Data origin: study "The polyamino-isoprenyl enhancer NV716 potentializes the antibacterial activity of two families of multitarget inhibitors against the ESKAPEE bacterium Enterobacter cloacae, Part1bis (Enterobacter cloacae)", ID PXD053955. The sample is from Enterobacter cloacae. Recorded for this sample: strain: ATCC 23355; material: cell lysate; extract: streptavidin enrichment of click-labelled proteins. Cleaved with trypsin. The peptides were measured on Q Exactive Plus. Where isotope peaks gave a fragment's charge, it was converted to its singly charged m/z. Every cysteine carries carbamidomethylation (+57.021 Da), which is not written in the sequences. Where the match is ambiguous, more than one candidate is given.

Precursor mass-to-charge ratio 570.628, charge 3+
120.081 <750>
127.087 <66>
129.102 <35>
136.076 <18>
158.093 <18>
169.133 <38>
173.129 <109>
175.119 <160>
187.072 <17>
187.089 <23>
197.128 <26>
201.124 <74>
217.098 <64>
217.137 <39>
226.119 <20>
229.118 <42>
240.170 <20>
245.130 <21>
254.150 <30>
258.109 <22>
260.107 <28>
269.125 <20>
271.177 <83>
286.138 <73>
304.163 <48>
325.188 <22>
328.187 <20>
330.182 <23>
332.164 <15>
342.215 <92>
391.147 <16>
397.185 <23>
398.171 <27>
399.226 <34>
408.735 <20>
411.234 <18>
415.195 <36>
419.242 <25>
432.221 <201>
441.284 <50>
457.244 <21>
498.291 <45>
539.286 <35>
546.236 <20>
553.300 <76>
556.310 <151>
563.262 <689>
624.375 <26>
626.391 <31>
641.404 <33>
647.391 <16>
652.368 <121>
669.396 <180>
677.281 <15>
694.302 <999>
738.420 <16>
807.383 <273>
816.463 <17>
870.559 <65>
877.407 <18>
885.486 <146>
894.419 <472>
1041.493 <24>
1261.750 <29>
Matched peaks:
120.081	imm(F)
127.087	b2-H2O++
158.093	y1-NH3+
173.129	int(SL-CO)
175.119	y1+
201.124	int(SL)
217.137	int(LM-CO)
229.118	int(DL)
245.130	int(LM)
254.150	b2-NH3+
258.109	int(QE)
260.107	int(MQ)
271.177	b2+
286.138	int(AVD)
304.163	y2+
325.188	b3-NH3+
328.187	int(VDL)
332.164	int(SLM)
342.215	b3+
391.147	int(MMQ)
399.226	int(AVDL)
408.735	b7++
415.195	y3-NH3+
432.221	y3+
441.284	b4+
539.286	b5-NH3+
546.236	y4-NH3+
556.310	b5+
563.262	y4+
641.404	a6+
652.368	b6-NH3+
669.396	b6+
677.281	y5-NH3+
694.302	y5+
807.383	y6+
816.463	b7+
885.486	b8-H2O+
894.419	y7+
1041.493	y8+
Best hit: (carb)-VKAVDLFSLMMQER - about even; alternatively VK(carb)AVDLFSLMMQER - about even
The fragments leave the site open.
Precursor neutral mass: 1708.862 Da